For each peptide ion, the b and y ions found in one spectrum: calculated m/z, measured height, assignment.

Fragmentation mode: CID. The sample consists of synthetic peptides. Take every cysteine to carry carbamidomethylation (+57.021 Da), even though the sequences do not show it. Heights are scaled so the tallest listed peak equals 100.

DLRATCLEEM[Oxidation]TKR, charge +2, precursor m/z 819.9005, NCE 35
```
680.340 <5> y5
705.845 <3> y11^2
732.845 <3> b12^2
762.387 <100> y12^2
959.461 <5> b8
1088.504 <5> b9
1464.682 <8> b12
```

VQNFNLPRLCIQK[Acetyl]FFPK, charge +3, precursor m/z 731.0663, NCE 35
```
228.134 <4> b2
244.166 <1> y2
342.177 <1> b3
391.234 <1> y3
489.246 <2> b4
603.289 <1> b5
678.366 <1> b11^2
689.887 <1> y10^2
708.408 <2> y5
716.373 <4> b6
738.413 <9> y11^2
794.955 <7> y12^2
836.466 <1> y6
851.977 <8> y13^2
900.983 <2> b14^2
925.511 <14> y14^2
949.551 <1> y7
974.517 <6> b15^2
982.532 <100> y15^2
```

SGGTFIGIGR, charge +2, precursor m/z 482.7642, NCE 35
```
145.061 <2> b2
175.119 <3> y1
202.082 <2> b3
232.140 <31> y2
258.169 <2> y5^2
303.130 <13> b4
331.703 <2> y6^2
345.224 <10> y3
382.227 <1> y7^2
402.246 <100> y4
410.737 <5> y8^2
439.248 <4> y9^2
450.198 <18> b5
515.330 <48> y5
563.282 <35> b6
620.304 <4> b7
662.398 <37> y6
733.388 <15> b8
763.446 <4> y7
790.409 <1> b9
820.468 <4> y8
```

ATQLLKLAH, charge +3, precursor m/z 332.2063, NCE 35
```
156.077 <8> y1
173.092 <19> b2
234.650 <6> y4^2
291.192 <6> y5^2
340.198 <6> y3
347.734 <8> y6^2
411.763 <100> y7^2
462.287 <81> y8^2
468.293 <58> y4
527.319 <2> b5
```

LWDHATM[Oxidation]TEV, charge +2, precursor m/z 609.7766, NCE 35
```
247.129 <1> y2
300.171 <2> b2
348.177 <3> y3
415.198 <1> b3
436.192 <2> b7^2
486.716 <7> b8^2
495.212 <3> y4
551.237 <100> b9^2
553.235 <2> y9^2
596.260 <2> y5
623.294 <3> b5
724.341 <4> b6
871.377 <11> b7
919.383 <4> y8
972.424 <8> b8
1101.467 <6> b9
```

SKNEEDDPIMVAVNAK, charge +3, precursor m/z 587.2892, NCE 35
```
216.134 <3> b2
218.150 <4> y2
230.114 <2> b4^2
301.187 <10> y6^2
332.193 <26> y3
352.148 <2> b6^2
366.707 <47> y7^2
409.662 <2> b7^2
423.249 <3> y8^2
431.261 <47> y4
458.188 <22> b8^2
459.220 <9> b4
471.776 <28> y9^2
502.298 <83> y5
514.730 <68> b9^2
529.289 <10> y10^2
580.250 <32> b10^2
601.367 <79> y6
629.785 <79> b11^2
651.324 <12> y12^2
665.303 <68> b12^2
703.289 <11> b6
714.837 <18> b13^2
715.845 <7> y13^2
732.407 <100> y7
771.859 <5> b14^2
772.867 <10> y14^2
807.377 <6> b15^2
818.316 <15> b7
836.914 <1> y15^2
845.491 <3> y8
915.369 <9> b8
1028.453 <42> b9
1159.494 <7> b10
```

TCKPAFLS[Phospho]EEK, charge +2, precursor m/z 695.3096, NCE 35
```
262.086 <66> b2
276.155 <14> y2
279.639 <3> b5^2
343.144 <4> y5^2
353.173 <7> b6^2
390.181 <30> b3
405.198 <3> y3
409.715 <1> b7^2
452.197 <3> y7^2
487.233 <13> b4
493.214 <2> b8^2
500.723 <3> y8^2
557.736 <5> b9^2
558.270 <11> b5
564.770 <23> y9^2
572.196 <20> y4
622.257 <9> b10^2
644.786 <13> y10^2
685.280 <5> y5
705.339 <8> b6
818.423 <21> b7
832.349 <8> y6
903.386 <44> y7
985.421 <3> b8
1000.439 <100> y8
1114.464 <7> b9
1128.534 <16> y9
1243.506 <6> b10
```

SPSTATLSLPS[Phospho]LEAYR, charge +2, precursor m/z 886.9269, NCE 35
```
338.182 <6> y2
373.172 <3> b4
409.219 <13> y3
444.209 <4> b5
538.262 <12> y4
545.257 <6> b6
614.802 <5> y10^2
651.346 <11> y5
658.341 <17> b7
665.326 <1> y11^2
700.845 <5> y12^2
745.373 <12> b8
751.369 <10> y13^2
794.885 <5> y14^2
818.344 <87> y6
843.411 <6> y15^2
858.457 <48> b9
915.397 <100> y7
955.509 <2> b10
1028.481 <27> y8
1115.513 <77> y9
1228.597 <18> y10
1329.645 <18> y11
1364.635 <5> b13
1400.682 <4> y12
1435.672 <1> b14
1501.730 <2> y13
1588.762 <1> y14
1598.735 <2> b15
```

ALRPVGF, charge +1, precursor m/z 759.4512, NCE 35
```
223.108 <1> y2
322.176 <1> y3
341.230 <100> b3
419.229 <56> y4
438.282 <2> b4
537.351 <12> b5
575.330 <16> y5
594.372 <36> b6
688.414 <7> y6
```